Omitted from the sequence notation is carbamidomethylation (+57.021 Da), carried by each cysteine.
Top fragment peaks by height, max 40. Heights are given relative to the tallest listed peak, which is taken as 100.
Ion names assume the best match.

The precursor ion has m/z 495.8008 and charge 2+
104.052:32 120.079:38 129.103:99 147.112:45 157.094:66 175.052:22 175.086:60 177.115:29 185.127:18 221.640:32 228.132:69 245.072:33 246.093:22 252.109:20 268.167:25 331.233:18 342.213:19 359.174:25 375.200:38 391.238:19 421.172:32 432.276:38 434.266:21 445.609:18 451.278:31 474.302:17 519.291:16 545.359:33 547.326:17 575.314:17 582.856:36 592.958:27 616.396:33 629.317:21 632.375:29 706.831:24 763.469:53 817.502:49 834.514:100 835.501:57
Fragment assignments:
147.112,y1 +K
331.233,y3 +AI
432.276,y4 +T
545.359,y5 +I
616.396,y6 +A
763.469,y7 +F
834.514,y8 +A
157.094,b1 +[Carbamyl]-I
228.132,b2 +A
375.200,b3 +F
129.103,a1
185.127,int. AI
120.079,imm(F)
Proposed peptide: [Carbamyl]-IAFAITAIK
Match confidence: 90%
Also possible: none found
Cleavages seen: 7 of 8; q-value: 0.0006; Source protein: Small ribosomal subunit protein uS13 (RPS18, P62269); Position in protein: 26-34; Species: Homo sapiens; Neutral mass: 989.587 Da; Order taken from the database: A7-I8

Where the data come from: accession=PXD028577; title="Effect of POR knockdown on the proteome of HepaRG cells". In terms of species, the sample is from Homo sapiens. Sample details: strain: HepaRG; material: differentiated HepaRG cells. Digestion of the proteins employed trypsin. The mass spectrometer was 6550 iFunnel Q-TOF LC/MS.